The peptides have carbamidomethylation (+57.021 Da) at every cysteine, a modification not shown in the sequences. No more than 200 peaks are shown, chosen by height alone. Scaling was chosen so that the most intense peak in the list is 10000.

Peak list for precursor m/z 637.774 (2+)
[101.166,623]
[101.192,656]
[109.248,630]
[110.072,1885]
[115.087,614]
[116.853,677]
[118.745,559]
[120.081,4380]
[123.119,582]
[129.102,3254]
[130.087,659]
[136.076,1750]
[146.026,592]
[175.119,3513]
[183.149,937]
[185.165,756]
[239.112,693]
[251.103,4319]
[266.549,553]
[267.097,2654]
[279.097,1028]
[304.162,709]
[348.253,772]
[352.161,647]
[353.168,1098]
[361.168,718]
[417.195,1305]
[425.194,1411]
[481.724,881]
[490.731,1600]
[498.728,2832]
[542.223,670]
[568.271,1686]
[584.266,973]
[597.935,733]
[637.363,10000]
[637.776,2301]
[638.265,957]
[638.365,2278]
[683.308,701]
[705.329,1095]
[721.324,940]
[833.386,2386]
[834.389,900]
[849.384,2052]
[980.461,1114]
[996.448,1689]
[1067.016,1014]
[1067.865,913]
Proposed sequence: DYFGAH(+15.99)TYER (likely, 70%)
Ions assigned:
110.072,imm H
120.081,imm F
136.076,imm Y
175.119,y1
251.103,a2
279.097,b2
304.162,y2
352.161,y5-H2O²⁺
361.168,y5²⁺
425.194,y7²⁺
498.728,y8²⁺
568.271,y4
637.776,precursor²⁺
721.324,y5
849.384,y7
996.448,y8

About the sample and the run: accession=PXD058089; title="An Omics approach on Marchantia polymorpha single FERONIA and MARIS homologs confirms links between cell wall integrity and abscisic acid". The analysed material came from Marchantia polymorpha. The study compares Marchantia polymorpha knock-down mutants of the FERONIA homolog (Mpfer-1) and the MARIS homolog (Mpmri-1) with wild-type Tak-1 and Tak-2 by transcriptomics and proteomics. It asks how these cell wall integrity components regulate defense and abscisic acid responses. Recorded for this sample: run type: fraction series; material: thallus with rhizoids; pooled conditions: Tak-1, Tak-2, Mpfer-1, Mpmri-1; extract: strong cation exchange fractionation; fraction: SCX fraction 8. Protein cleavage by trypsin. Run on Q Exactive Plus, fragmented with HCD.